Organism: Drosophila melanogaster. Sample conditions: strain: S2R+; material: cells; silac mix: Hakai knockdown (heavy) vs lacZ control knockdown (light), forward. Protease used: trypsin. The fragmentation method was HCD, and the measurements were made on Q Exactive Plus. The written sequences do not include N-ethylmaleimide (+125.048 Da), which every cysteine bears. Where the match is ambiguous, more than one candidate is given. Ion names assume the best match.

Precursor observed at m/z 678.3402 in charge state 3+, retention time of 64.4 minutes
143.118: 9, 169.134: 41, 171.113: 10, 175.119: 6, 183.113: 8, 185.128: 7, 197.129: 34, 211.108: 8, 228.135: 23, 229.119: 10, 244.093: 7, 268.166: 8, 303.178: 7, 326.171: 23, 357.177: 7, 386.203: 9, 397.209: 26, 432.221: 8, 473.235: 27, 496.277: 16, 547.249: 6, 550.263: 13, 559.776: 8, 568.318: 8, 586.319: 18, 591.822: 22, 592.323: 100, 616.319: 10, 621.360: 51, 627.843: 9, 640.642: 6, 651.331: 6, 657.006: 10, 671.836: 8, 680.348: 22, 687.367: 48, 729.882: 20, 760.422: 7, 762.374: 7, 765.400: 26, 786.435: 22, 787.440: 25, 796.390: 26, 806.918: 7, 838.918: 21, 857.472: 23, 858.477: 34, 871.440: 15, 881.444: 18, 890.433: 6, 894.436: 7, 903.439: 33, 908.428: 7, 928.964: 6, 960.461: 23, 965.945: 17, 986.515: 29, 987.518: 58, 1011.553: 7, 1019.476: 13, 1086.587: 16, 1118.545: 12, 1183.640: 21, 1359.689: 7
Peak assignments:
175.119,y1 +R
303.178,y2 +Q
432.221,y3 +Q(deam)
547.249,y4 +D
762.374,y6 +SK
890.433,y7 +Q
1019.476,y8 +E
1118.545,y9 +V
559.776,y9(2+)
616.319,y10(2+) +I
1359.689,y11 +Q
680.348,y11(2+)
729.882,y12(2+) +V
765.400,y13(2+) +A
838.918,y14(2+) +M(ox)
903.439,y15(2+) +E
960.461,y16(2+) +N
640.642,y16(3+)
228.135,b2 +IN
357.177,b3 +E
671.836,y11-NH3(2+)
806.918,y14-CH4SO(2+)
871.440,y15-CH4SO(2+)
894.436,y15-H2O(2+)
211.108,b2-NH3
657.006,parent-CH4SO(3+)
473.235,int. EQSK
Candidate: INEM(ox)AVQIVEQSKDQ(deam)QR
Probability correct: 0.90
Close rivals: INEM(ox)AVQIVEQSKDQQ(deam)R (prob. 0.05)
Positional isomers that this scan does not fully resolve.
Formula: C83H141N25O32S; Monoisotopic mass: 2031.9895 Da; Share of listed intensity explained: 31%; Backbone bonds with an ion: 15 of 16; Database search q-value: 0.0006; Neutral mass: 2031.999 Da; Residues whose order the peaks leave open: S12-K13